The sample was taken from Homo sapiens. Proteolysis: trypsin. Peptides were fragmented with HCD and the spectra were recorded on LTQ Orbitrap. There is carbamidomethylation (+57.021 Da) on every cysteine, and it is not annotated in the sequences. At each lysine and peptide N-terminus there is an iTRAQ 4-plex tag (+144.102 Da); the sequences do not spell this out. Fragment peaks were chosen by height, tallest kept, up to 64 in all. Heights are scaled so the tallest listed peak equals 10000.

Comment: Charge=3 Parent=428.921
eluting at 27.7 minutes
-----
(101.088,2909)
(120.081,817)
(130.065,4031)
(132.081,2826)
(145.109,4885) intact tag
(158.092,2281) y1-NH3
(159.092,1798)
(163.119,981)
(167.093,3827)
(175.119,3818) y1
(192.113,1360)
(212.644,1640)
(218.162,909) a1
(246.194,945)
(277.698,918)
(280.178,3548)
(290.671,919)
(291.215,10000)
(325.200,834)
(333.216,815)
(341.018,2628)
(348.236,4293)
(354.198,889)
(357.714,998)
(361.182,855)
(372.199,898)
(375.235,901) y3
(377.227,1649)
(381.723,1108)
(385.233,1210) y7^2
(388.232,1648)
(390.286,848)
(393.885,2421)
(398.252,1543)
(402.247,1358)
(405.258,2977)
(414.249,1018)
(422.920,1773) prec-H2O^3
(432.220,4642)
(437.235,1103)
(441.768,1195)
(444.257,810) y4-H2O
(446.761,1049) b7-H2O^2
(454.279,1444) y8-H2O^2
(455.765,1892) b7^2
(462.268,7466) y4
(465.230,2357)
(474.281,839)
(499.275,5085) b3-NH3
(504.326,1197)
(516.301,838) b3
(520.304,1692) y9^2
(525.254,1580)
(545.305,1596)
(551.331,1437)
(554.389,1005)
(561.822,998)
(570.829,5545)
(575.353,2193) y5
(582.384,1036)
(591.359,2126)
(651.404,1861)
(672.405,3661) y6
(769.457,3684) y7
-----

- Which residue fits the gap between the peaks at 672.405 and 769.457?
  The match is proline (P): gap 97.052, residue mass 97.053.

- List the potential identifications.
  TNRPPLSLSR [almost certain]